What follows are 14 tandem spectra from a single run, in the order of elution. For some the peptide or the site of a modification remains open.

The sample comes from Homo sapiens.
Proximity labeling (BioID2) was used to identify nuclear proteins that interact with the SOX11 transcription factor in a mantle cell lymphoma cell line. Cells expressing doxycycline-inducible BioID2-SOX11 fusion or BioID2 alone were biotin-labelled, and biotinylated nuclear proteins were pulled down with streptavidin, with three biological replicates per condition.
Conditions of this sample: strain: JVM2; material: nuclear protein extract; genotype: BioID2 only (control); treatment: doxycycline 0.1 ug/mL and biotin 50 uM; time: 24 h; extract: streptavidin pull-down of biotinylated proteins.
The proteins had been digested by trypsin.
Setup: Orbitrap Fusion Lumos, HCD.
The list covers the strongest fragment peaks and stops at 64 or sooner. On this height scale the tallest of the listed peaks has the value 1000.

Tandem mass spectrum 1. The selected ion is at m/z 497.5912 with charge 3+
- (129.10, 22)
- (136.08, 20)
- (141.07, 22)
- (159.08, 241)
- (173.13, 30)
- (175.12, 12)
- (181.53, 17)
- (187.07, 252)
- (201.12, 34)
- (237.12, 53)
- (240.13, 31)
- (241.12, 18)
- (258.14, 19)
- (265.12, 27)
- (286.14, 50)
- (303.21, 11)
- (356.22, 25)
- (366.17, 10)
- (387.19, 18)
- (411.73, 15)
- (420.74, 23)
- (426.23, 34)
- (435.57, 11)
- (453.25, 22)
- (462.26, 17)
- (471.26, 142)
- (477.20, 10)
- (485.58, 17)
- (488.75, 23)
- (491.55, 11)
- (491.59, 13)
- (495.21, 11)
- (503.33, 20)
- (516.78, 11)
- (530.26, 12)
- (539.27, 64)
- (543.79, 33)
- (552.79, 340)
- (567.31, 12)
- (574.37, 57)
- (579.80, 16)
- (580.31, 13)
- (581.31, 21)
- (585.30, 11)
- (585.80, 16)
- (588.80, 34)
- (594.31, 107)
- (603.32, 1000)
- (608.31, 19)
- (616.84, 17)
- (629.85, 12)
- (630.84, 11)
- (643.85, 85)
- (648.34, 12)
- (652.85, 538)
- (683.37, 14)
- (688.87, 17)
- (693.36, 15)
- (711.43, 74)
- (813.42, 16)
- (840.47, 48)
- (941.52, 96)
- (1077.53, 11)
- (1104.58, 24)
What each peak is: 303.21 = y2, 503.33 = y3, 574.37 = y4, 711.43 = y5, 356.22 = y5^2, 840.47 = y6, 420.74 = y6^2, 941.52 = y7, 471.26 = y7^2, 1104.58 = y8, 552.79 = y8^2, 603.32 = y9^2, 652.85 = y10^2, 435.57 = y10^3, 187.07 = b2, 286.14 = b3, 387.19 = b4, 129.10 = y1-H2O, 411.73 = y6-H2O^2, 462.26 = y7-H2O^2, 543.79 = y8-H2O^2, 594.31 = y9-H2O^2, 643.85 = y10-H2O^2, 159.08 = a2, 258.14 = a3, 491.59 = precursor-H2O^3, 173.13 = internal VT-CO, 201.12 = internal VT, 237.12 = internal TY-CO, 265.12 = internal TY, 366.17 = internal TYT, 495.21 = internal TYTE, 136.08 = immonium Y
Likeliest peptide: DAVTYTEHAK(+72.02)RK [0.75]

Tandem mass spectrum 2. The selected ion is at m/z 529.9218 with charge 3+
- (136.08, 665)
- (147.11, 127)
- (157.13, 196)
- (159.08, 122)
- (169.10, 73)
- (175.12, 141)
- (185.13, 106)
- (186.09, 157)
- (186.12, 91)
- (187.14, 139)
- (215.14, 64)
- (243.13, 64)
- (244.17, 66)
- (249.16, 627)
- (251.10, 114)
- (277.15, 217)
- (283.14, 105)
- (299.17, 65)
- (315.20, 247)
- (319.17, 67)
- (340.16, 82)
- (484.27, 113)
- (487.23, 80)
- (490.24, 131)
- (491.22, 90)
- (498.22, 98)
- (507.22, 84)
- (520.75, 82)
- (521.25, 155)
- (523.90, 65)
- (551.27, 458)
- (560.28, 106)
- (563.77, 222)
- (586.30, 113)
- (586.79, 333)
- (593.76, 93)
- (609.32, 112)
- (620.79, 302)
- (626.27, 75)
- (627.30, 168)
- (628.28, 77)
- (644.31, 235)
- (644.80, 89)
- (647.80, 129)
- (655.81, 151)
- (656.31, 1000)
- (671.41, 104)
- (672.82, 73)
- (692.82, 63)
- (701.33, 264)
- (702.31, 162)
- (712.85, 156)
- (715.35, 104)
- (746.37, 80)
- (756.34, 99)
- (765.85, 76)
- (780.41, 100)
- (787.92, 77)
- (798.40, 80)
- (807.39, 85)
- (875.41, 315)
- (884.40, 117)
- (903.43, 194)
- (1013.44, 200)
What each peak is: 175.12 = y1, 319.17 = y3, 490.24 = y5, 627.30 = y6, 756.34 = y7, 884.40 = y8, 1013.44 = y9, 507.22 = y9^2, 563.77 = y10^2, 620.79 = y11^2, 656.31 = y12^2, 712.85 = y13^2, 277.15 = b2, 498.22 = y9-H2O^2, 647.80 = y12-NH3^2, 249.16 = a2, 157.13 = internal LA-CO, 185.13 = internal LA, 186.09 = internal AN, 215.14 = internal IE-CO, 243.13 = internal IE, 299.17 = internal LAN, 136.08 = immonium Y
Likeliest peptide: YLANIEQQ(+0.98)HGNSGR [0.70]; or YLANIEQQHGN(+0.98)SGR [0.25]; or YLANIEQ(+0.98)QHGNSGR [0.05]
The peaks do not settle the modification site.

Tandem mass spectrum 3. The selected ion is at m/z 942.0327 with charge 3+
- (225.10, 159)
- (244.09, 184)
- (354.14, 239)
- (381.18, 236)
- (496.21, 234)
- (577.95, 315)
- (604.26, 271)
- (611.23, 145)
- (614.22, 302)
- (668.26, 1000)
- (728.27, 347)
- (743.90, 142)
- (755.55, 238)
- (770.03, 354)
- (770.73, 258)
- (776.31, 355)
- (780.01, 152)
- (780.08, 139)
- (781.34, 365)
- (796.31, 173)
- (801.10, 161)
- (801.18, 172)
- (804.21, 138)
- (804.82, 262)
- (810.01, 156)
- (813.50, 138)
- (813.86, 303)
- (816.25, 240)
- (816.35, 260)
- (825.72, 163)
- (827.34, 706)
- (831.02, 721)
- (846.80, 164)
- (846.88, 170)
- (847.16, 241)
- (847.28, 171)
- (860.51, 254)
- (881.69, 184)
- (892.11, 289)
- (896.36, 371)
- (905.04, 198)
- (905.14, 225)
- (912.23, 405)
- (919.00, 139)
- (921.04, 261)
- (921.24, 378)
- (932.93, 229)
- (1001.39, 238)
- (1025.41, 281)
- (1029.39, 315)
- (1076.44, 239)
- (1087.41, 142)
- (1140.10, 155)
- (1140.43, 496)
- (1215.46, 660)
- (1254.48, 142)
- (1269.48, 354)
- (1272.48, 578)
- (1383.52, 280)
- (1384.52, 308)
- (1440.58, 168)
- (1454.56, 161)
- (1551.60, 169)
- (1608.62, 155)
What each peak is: 381.18 = y3, 496.21 = y4, 611.23 = y5, 668.26 = y6, 781.34 = y7, 896.36 = y8, 1025.41 = y9, 1140.43 = y10, 1269.48 = y11, 1383.52 = y12, 1454.56 = y13, 1551.60 = y14, 776.31 = y14^2, 1608.62 = y15, 804.82 = y15^2, 225.10 = b2, 354.14 = b3, 614.22 = b5, 728.27 = b6, 827.34 = b7, 1029.39 = b9, 1215.46 = b11, 1272.48 = b12, 1440.58 = b14, 604.26 = y6-CH4SO, 1076.44 = y10-CH4SO, 796.31 = y15-NH3^2, 1254.48 = b12-H2O, 244.09 = internal EN, 1384.52 = y12+i
Likeliest peptide: SHEMENVDSGEGPANEDEDIGDDSM(+15.99)K picked at isotope +1 [0.99]

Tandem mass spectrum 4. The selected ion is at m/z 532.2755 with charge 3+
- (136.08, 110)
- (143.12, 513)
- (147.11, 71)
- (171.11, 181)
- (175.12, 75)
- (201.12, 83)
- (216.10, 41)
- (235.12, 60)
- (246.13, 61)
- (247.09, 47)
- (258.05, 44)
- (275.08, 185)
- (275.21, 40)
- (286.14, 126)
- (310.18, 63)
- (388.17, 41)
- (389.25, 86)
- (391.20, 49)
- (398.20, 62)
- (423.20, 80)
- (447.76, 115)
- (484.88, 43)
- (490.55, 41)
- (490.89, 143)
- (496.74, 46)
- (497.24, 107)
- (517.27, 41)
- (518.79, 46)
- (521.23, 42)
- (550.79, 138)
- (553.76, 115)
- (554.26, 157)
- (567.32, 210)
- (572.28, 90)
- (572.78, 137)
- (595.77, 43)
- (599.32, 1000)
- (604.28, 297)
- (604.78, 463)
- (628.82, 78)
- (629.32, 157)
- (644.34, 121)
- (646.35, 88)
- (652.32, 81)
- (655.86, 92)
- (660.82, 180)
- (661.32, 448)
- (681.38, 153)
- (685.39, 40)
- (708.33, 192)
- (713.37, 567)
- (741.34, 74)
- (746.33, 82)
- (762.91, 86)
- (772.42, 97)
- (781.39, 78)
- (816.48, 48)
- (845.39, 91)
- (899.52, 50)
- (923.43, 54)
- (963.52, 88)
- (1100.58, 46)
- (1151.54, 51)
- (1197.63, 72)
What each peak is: 147.11 = y1, 310.18 = y2, 685.39 = y5, 772.42 = y6, 136.08 = immonium Y
Likeliest peptide: SRK(+72.02)ESYSIYVYK [0.35]

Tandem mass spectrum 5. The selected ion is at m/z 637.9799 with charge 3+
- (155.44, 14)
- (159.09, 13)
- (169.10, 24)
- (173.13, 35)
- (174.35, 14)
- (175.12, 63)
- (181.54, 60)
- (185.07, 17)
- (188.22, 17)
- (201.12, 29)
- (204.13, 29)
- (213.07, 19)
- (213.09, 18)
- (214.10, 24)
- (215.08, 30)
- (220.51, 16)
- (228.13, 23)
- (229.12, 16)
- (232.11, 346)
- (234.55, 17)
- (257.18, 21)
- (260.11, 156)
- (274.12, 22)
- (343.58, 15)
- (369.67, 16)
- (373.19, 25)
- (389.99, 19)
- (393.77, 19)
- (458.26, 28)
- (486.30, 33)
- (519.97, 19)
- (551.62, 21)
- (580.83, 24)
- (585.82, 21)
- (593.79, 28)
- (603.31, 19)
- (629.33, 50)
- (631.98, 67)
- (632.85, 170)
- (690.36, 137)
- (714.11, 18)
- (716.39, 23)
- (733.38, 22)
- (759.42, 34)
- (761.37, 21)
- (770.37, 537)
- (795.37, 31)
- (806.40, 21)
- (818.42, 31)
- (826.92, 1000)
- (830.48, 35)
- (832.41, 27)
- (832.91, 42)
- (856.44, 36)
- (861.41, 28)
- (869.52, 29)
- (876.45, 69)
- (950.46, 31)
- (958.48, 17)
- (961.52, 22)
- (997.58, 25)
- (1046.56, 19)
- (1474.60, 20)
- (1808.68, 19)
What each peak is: 175.12 = y1, 759.42 = y6, 458.26 = y7^2, 632.85 = y10^2, 690.36 = y11^2, 770.37 = y12^2, 826.92 = y13^2, 876.45 = y14^2, 260.11 = b2, 373.19 = b3, 761.37 = y12-H2O^2, 232.11 = a2, 631.98 = precursor-H2O^3, 274.12 = internal IC(+57.02)
Likeliest peptide: C(+57.02)VIC(+57.02)DSYVRPC(+71.04)TLVR [0.70]

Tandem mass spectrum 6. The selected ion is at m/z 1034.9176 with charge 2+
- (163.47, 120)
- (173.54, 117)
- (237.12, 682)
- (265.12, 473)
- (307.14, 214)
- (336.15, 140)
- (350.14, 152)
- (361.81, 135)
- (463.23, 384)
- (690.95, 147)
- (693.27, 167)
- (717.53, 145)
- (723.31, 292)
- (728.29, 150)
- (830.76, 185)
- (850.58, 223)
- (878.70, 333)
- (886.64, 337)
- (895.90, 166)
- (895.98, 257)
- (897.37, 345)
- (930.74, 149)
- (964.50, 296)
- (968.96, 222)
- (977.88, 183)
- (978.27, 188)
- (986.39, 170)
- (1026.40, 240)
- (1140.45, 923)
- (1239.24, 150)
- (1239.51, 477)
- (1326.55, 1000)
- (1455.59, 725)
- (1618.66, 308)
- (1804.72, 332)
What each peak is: 307.14 = y2, 463.23 = y4, 723.31 = y6, 897.37 = y7, 1026.40 = y8, 1140.45 = y9, 1239.51 = y10, 1326.55 = y11, 1455.59 = y12, 1618.66 = y13, 1804.72 = y15, 265.12 = b2, 336.15 = b3, 237.12 = a2, 350.14 = internal YAD
Likeliest peptide: TYADYESVNEC(+71.04)MEGVC(+57.02)K [0.90]

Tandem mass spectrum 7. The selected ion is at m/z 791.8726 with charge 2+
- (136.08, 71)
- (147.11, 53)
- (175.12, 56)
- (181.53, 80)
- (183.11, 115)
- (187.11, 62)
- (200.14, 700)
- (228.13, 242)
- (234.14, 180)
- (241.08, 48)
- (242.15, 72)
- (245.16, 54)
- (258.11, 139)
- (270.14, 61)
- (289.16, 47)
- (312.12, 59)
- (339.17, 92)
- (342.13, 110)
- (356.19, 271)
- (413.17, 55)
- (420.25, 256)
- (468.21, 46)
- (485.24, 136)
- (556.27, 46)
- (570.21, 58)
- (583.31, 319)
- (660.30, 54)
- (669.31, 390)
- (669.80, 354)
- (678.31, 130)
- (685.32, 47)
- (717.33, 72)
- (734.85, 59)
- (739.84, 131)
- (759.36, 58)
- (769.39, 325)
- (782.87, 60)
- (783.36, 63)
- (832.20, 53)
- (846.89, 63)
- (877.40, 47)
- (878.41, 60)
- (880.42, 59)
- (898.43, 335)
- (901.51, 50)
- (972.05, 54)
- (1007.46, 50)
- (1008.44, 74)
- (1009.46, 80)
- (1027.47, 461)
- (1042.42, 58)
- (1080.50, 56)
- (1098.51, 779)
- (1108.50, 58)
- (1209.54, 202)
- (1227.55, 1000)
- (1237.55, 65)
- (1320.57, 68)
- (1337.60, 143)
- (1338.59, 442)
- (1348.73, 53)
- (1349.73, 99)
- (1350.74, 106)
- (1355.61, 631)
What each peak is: 147.11 = y1, 234.14 = y2, 420.25 = y3, 583.31 = y4, 769.39 = y5, 898.43 = y6, 1027.47 = y7, 1098.51 = y8, 1227.55 = y9, 1355.61 = y10, 678.31 = y10^2, 734.85 = y11^2, 228.13 = b2, 356.19 = b3, 485.24 = b4, 556.27 = b5, 685.32 = b6, 880.42 = y6-H2O, 1009.46 = y7-H2O, 1080.50 = y8-H2O, 1209.54 = y9-H2O, 1337.60 = y10-H2O, 1338.59 = y10-NH3, 669.31 = y10-H2O^2, 669.80 = y10-NH3^2, 339.17 = b3-NH3, 468.21 = b4-NH3, 200.14 = a2, 782.87 = precursor-H2O^2, 783.36 = precursor-NH3^2, 242.15 = internal LQ, 258.11 = internal QE, 136.08 = immonium Y
Likeliest peptide: NLQEAEEWYK(+58.01)SK [0.75]

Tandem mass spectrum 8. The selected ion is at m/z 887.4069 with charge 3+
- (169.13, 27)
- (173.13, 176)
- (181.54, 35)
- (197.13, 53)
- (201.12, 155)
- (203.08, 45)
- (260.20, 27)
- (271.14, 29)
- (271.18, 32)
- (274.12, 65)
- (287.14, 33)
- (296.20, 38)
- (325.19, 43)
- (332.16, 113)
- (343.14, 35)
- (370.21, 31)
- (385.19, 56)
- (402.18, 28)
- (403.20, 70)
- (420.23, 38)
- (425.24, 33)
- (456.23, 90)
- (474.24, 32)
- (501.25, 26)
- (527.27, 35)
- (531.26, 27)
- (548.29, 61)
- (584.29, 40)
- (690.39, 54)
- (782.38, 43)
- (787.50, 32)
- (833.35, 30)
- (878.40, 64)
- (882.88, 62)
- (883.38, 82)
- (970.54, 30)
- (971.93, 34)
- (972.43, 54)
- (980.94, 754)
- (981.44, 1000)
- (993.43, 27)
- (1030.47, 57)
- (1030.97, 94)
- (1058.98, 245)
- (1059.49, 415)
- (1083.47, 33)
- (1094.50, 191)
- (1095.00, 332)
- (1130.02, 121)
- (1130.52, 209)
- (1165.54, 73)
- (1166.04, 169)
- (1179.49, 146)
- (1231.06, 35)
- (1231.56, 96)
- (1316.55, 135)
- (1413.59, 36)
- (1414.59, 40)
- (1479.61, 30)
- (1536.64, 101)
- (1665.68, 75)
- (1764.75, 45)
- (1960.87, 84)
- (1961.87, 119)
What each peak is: none
Likeliest peptide: no reliable match

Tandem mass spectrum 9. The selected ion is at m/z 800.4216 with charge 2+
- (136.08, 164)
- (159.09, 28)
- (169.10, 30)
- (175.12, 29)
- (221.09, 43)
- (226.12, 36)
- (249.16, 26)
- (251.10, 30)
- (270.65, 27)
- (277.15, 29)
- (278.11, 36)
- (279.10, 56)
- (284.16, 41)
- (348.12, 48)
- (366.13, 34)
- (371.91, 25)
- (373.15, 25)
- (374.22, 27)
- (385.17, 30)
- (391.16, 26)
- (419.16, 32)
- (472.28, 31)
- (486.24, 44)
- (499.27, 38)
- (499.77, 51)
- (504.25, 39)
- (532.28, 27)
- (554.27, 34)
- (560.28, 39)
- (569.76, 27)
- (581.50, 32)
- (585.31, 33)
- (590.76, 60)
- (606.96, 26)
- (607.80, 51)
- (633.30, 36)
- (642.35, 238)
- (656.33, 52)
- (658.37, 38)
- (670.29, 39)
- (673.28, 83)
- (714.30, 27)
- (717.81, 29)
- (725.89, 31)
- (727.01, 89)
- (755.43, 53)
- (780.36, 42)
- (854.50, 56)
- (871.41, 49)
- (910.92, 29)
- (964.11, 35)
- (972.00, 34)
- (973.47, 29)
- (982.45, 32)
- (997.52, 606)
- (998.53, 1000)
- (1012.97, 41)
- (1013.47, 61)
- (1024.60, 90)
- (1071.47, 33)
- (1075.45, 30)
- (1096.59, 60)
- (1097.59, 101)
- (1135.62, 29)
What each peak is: 175.12 = y1, 658.37 = y5, 997.52 = y9, 499.27 = y9^2, 1096.59 = y10, 391.16 = b4, 504.25 = b5, 373.15 = b4-H2O, 486.24 = b5-H2O, 585.31 = b6-H2O
Likeliest peptide: AMSTLVPQGGPVLC(+71.04)R [0.35]

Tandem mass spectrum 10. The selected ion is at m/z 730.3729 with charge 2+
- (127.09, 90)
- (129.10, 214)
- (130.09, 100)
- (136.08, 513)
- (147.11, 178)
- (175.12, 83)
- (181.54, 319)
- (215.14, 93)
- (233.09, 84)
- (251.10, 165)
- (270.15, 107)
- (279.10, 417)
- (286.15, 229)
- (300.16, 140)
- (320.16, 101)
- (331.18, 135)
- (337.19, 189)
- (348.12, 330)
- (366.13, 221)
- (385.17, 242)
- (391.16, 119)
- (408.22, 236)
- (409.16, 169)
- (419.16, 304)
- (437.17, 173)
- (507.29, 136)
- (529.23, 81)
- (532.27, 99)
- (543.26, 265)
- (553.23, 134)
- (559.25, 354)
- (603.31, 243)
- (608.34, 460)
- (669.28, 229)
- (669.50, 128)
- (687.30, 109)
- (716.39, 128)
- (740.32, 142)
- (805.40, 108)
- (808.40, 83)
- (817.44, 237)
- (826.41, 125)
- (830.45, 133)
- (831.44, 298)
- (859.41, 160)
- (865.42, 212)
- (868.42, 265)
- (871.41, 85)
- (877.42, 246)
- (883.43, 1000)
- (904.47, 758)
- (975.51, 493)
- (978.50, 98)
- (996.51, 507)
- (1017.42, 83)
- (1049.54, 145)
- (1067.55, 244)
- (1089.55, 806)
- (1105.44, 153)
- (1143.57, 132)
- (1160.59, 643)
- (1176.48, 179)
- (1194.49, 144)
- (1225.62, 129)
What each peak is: 175.12 = y1, 532.27 = y4, 603.31 = y5, 716.39 = y6, 817.44 = y7, 904.47 = y8, 975.51 = y9, 1089.55 = y10, 1160.59 = y11, 300.16 = b3, 1143.57 = y11-NH3
Likeliest peptide: N(+0.98)AIANASTLAEVER [0.95]

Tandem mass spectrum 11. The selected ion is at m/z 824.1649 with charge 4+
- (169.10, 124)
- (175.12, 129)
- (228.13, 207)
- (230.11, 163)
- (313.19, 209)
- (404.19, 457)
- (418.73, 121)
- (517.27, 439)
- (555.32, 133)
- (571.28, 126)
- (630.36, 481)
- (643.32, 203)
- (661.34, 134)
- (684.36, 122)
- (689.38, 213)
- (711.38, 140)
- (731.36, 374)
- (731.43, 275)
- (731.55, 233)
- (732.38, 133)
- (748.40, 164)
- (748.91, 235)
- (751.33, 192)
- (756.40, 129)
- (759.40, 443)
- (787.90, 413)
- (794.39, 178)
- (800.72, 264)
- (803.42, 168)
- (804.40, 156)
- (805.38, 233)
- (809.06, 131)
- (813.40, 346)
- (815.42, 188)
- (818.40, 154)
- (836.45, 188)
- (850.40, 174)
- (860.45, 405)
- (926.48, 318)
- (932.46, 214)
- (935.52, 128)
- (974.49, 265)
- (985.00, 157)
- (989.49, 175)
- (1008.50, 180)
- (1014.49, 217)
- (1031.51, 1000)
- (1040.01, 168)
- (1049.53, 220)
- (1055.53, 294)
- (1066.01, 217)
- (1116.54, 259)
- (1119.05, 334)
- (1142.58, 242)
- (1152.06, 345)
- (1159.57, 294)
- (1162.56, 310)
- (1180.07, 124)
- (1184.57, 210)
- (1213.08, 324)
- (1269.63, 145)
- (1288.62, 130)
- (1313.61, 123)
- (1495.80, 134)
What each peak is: 175.12 = y1, 661.34 = y5, 732.38 = y6, 803.42 = y7, 932.46 = y8, 1495.80 = y13, 748.40 = y13^2, 1180.07 = y20^2, 689.38 = b6, 836.45 = b7, 418.73 = b7^2, 935.52 = b8, 1040.01 = y18-H2O^2, 1116.54 = b19-NH3^2, 748.91 = y13^2+i
Likeliest peptide: RPHNAIFVN(+0.98)FEDEEVPKQPLEAAAQTWR [0.75]

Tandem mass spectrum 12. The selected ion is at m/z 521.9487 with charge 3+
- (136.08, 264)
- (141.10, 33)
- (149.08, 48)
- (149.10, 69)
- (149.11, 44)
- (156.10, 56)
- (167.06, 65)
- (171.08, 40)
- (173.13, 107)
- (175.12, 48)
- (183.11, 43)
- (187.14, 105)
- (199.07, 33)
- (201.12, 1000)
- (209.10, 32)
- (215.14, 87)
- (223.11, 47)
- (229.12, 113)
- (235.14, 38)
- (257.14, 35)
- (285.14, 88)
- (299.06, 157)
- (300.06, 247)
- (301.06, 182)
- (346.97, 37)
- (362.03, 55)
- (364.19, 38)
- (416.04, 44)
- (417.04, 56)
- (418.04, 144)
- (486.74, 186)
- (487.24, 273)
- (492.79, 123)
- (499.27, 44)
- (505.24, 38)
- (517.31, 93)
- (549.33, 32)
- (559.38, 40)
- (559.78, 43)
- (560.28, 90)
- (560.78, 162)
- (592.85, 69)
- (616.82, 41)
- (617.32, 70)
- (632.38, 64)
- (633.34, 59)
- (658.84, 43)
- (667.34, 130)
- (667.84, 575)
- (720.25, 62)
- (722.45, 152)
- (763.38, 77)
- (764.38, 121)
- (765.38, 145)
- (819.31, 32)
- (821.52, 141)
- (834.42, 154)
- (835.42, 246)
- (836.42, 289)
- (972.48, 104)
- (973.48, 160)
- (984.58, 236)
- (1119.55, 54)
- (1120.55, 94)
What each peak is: 559.38 = y4, 722.45 = y5, 821.52 = y6, 984.58 = y7, 492.79 = y7^2, 549.33 = y8^2, 592.85 = y9^2, 616.82 = b10^2, 201.12 = y1-H2O, 199.07 = b2-H2O, 136.08 = immonium Y
Likeliest peptide: ESYSIYVYKVLK(+72.02) [0.40]

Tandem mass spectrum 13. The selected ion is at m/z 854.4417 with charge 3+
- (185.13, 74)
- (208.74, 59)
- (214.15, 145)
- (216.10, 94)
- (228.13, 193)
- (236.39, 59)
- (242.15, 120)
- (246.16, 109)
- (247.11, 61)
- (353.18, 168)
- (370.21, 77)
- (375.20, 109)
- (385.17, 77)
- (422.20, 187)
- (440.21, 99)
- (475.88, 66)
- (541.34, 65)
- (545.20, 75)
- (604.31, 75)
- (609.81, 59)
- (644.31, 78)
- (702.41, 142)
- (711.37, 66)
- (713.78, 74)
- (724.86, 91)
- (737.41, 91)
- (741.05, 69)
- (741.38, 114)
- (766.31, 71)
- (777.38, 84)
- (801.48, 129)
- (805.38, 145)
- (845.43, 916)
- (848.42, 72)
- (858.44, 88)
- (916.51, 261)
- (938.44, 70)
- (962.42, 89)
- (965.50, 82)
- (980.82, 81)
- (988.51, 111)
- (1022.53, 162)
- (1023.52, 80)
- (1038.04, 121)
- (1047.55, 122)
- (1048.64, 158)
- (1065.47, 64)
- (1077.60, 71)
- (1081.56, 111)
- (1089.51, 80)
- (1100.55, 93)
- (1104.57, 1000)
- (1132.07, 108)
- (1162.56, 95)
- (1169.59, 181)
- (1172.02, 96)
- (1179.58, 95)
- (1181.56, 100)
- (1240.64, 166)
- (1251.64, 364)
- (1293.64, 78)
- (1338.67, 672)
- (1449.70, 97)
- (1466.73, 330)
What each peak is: 370.21 = y6^2, 965.50 = y8, 1022.53 = y9, 1169.59 = y10, 1240.64 = y11, 858.44 = y15^2, 988.51 = y17^2, 1038.04 = y18^2, 1081.56 = y19^2, 1132.07 = y20^2, 185.13 = b2, 848.42 = precursor-H2O^3
Likeliest peptide: IANTSVIFVN(+0.98)NFAFGPEVDHQLK [0.50]; or IANTSVIFVNN(+0.98)FAFGPEVDHQLK [0.40]
The peaks do not settle the modification site.

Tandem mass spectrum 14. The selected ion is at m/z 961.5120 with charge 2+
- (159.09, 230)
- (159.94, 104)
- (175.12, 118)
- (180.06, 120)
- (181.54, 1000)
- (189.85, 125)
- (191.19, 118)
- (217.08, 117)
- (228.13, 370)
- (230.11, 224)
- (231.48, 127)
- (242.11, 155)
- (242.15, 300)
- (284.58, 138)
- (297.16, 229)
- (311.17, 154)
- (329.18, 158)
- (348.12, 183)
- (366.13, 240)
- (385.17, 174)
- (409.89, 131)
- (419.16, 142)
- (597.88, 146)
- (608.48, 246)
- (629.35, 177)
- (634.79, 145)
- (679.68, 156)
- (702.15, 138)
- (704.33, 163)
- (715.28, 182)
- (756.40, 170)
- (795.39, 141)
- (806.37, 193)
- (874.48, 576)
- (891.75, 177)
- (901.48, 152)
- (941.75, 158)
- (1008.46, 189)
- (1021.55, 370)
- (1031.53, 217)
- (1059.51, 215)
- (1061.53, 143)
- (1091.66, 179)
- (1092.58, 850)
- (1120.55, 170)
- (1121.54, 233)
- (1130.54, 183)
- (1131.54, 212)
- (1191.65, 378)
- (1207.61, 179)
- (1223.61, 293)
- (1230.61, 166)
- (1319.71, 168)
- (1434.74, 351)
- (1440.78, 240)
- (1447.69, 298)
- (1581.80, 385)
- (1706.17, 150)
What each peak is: 175.12 = y1, 874.48 = y7, 1021.55 = y8, 1092.58 = y9, 1191.65 = y10, 1319.71 = y11, 1434.74 = y12, 1581.80 = y13, 242.15 = b3, 901.48 = b9, 228.13 = internal GAV
Likeliest peptide: LGAVFN(+0.98)QVAFPLQYTPR [0.98]